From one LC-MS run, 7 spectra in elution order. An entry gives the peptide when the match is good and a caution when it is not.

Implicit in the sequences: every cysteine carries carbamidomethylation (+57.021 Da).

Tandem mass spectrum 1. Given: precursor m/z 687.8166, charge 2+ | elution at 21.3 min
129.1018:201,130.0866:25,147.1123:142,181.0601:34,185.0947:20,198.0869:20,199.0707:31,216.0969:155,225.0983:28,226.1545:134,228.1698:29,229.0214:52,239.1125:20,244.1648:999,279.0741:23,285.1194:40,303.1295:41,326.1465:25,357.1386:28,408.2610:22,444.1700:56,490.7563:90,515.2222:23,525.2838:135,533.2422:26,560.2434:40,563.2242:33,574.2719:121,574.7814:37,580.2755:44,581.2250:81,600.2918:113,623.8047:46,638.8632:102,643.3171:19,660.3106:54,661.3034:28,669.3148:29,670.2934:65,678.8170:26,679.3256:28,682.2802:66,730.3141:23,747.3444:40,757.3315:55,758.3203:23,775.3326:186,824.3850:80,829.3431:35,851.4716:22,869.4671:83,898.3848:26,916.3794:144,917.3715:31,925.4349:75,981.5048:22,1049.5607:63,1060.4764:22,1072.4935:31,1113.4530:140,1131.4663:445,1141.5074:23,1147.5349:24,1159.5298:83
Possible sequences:
- SQSFTHSPSGDPK [confident, 99%]
Formula: C58H87N17O22
Matched intensity: 66%
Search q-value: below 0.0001
From protein: Centrosomal protein of 170 kDa protein B (CEP170B, Q9Y4F5)
Location: 419-431
Organism: Homo sapiens
Order taken from the database: S1-Q2, H6-S7, P8-D11
Annotation:
- 129.1018: y1-H2O
- 130.0866: y1-NH3
- 147.1123: y1
- 198.0869: b2-H2O
- 199.0707: b2-NH3
- 216.0969: b2
- 225.0983: int. HS
- 226.1545: y2-H2O
- 239.1125: int. TH
- 244.1648: y2
- 285.1194: b3-H2O
- 303.1295: b3
- 326.1465: int. THS
- 357.1386: int. PSGD
- 580.2755: y11^2+
- 600.2918: y6
- 669.3148: y7-H2O
- 670.2934: b6-H2O
- 678.8170: prec-H2O^2+
- 747.3444: a7
- 757.3315: b7-H2O
- 775.3326: b7
- 824.3850: y8
- 925.4349: y9
- 1072.4935: y10
- 1113.4530: b11-H2O
- 1131.4663: b11
- 1159.5298: y11

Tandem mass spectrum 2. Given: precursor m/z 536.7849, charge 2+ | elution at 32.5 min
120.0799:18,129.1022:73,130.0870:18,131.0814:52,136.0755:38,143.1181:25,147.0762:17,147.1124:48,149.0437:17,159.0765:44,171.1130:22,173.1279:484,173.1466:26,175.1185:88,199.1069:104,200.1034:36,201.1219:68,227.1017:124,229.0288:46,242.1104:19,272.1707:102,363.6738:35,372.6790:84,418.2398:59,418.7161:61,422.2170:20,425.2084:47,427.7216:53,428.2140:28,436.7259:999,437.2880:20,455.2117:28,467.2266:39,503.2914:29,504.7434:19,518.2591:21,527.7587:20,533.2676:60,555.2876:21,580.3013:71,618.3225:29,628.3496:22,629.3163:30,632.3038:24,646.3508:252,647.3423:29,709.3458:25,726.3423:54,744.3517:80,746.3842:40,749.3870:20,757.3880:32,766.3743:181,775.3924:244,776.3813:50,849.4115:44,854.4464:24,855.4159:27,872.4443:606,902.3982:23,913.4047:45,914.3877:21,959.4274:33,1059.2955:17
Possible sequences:
- SLPELDRDK [confident, 99%]
Formula: C45H77N13O17
Matched intensity: 65%
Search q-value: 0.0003
From protein: Band 4.1-like protein 1 (EPB41L1, Q9H4G0)
Location: 639-647
Organism: Homo sapiens
Order taken from the database: S1-L2, R7-D8
Annotation:
- 129.1022: y1-H2O
- 130.0870: y1-NH3
- 147.1124: y1
- 173.1279: a2
- 199.1069: int. PE-CO
- 201.1219: b2
- 227.1017: int. PE
- 418.2398: y3
- 427.7216: y7-H2O^2+
- 428.2140: y7-NH3^2+
- 436.7259: y7^2+
- 455.2117: int. PELD
- 533.2676: y4
- 646.3508: y5
- 726.3423: int. PELDRD
- 757.3880: y6-H2O
- 775.3924: y6
- 855.4159: y7-NH3
- 872.4443: y7
Probably co-isolated: SAM[Oxidation]GELYER [z=2] - b2 159.0765, y1 175.1185, y3 467.2266, y5 709.3458, y6 766.3743, y7 913.4047

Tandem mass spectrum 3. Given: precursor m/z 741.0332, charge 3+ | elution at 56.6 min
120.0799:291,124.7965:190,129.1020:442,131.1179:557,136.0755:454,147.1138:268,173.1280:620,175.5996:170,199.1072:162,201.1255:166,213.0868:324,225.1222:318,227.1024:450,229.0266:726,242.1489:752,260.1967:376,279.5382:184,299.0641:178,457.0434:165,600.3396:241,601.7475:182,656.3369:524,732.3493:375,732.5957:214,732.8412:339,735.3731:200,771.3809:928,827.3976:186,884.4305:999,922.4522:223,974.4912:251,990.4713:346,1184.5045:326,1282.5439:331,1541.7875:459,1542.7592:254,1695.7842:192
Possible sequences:
- LQPDPEPTEEDIEKNPELK [probable, 90%]
Formula: C96H153N23O37
Matched intensity: 40%
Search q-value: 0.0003
From protein: Lysine-specific demethylase 5C (KDM5C, P41229)
Location: 216-234
Organism: Homo sapiens
Order taken from the database: L1-Q2, P3-D4, P5-E6, P7-K14, N15-E17
Annotation:
- 129.1020: y1-H2O
- 147.1138: y1
- 225.1222: b2-NH3
- 242.1489: b2
- 260.1967: y2
- 600.3396: y5
- 771.3809: y13^2+
- 827.3976: y14-NH3^2+
- 884.4305: y15^2+
- 990.4713: y17^2+
- 1541.7875: y13

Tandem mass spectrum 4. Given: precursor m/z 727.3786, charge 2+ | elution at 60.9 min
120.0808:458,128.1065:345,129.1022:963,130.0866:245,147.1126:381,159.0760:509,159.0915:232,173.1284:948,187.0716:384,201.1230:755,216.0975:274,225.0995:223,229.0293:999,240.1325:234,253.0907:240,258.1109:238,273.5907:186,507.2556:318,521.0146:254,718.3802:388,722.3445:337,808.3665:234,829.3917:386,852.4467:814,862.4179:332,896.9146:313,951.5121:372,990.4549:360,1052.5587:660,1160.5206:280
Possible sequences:
- QSSVTVTESQFLK [probable, 90%]
Formula: C63H104N16O23
Matched intensity: 36%
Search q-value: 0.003
From protein: Leucine-rich repeat-containing protein 7 (LRRC7, Q96NW7)
Location: 1155-1167
Organism: Homo sapiens
Order taken from the database: Q1-S2, S3-V4, T7-L12
Annotation:
- 120.0808: imm F
- 129.1022: y1-H2O
- 130.0866: y1-NH3
- 147.1126: y1
- 216.0975: b2
- 718.3802: prec-H2O^2+
- 852.4467: y7
- 951.5121: y8
- 1052.5587: y9

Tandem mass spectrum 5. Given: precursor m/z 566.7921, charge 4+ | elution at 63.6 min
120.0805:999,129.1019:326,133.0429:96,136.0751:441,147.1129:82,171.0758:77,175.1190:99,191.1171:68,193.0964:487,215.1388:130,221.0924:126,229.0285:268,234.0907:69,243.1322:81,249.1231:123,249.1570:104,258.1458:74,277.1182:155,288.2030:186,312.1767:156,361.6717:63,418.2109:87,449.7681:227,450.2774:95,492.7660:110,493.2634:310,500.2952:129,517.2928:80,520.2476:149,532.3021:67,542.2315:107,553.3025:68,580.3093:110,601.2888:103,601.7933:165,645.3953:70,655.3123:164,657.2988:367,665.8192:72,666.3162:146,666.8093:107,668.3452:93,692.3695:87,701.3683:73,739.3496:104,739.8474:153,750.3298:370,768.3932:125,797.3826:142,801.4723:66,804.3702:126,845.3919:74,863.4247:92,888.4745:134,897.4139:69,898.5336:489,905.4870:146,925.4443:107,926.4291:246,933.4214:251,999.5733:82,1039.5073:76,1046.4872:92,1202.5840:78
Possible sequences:
- TEKEDFIELCTPGVIKQEK [confident, 99%]
Formula: C99H162N24O34S
Matched intensity: 34%
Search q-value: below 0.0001
From protein: Glucocorticoid receptor (NR3C1, P04150)
Location: 278-296
Organism: Homo sapiens
Order taken from the database: T1-F6, E8-L9, G13-V14, K16-E18
Annotation:
- 120.0805: imm F
- 129.1019: y1-H2O
- 133.0429: imm C(cam)
- 147.1129: y1
- 258.1458: y2-H2O
- 449.7681: y8^2+
- 500.2952: y9^2+
- 532.3021: y4
- 580.3093: y10^2+
- 645.3953: y5
- 692.3695: y12-H2O^2+
- 701.3683: y12^2+
- 750.3298: b6
- 801.4723: y7
- 845.3919: b7-H2O
- 863.4247: b7
- 898.5336: y8
- 999.5733: y9

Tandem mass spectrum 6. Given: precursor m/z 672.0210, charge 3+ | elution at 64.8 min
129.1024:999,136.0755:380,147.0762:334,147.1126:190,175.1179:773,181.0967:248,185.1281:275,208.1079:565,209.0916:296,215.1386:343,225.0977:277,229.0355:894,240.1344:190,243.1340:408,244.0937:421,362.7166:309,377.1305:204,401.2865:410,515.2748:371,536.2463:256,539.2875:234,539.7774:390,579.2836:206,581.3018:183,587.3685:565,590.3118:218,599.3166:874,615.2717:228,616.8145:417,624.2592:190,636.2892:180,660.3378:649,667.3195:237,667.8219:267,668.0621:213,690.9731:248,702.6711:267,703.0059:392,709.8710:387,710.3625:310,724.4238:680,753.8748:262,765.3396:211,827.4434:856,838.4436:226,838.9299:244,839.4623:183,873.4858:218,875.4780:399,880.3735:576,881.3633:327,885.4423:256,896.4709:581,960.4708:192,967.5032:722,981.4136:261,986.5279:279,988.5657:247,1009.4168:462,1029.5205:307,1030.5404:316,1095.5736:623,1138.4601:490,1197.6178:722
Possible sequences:
- SSSDLITLPATTPPCPTKK [probable, 90%]
Formula: C87H148N22O30S
Matched intensity: 27%
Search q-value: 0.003
From protein: SH3 and PX domain-containing protein 2A (SH3PXD2A, Q5TCZ1)
Location: 818-836
Organism: Homo sapiens
Order taken from the database: S1-D4, L5-L8, P9-A10, P13-K18
Annotation:
- 129.1024: y1-H2O
- 147.0762: a2
- 147.1126: y1
- 244.0937: b3-H2O
- 377.1305: b4
- 515.2748: y9^2+
- 590.3118: y11-H2O^2+
- 599.3166: y11^2+
- 827.4434: y7
- 896.4709: b9-H2O
- 967.5032: b10-H2O
- 1197.6178: y11

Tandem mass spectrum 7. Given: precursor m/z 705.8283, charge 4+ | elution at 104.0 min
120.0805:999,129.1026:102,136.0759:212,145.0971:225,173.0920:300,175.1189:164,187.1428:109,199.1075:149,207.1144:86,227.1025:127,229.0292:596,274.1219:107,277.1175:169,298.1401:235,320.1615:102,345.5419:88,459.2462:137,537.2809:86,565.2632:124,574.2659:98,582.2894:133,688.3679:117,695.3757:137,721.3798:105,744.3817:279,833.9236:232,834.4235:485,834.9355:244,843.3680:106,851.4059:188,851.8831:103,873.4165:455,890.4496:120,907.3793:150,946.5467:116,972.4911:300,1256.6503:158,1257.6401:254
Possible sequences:
- ICDPGLTSFEPEALGNLVEGM[Oxidation]DFHR [possible, 60%]
Annotation:
- 120.0805: imm F
- 175.1189: y1
- 274.1219: b2
- 298.1401: int. PEA
- 459.2462: y3
- 582.2894: int. PEALGN
- 907.3793: y7

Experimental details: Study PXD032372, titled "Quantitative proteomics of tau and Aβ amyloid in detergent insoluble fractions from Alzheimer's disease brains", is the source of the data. Source organism: Homo sapiens. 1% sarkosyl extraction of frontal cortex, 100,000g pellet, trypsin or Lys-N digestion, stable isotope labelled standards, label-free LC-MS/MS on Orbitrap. Sample details: material: frontal cortex; clinical group: Alzheimer's disease. The protease here was trypsin. The mass spectrometer used was Orbitrap Eclipse, with HCD as the fragmentation method.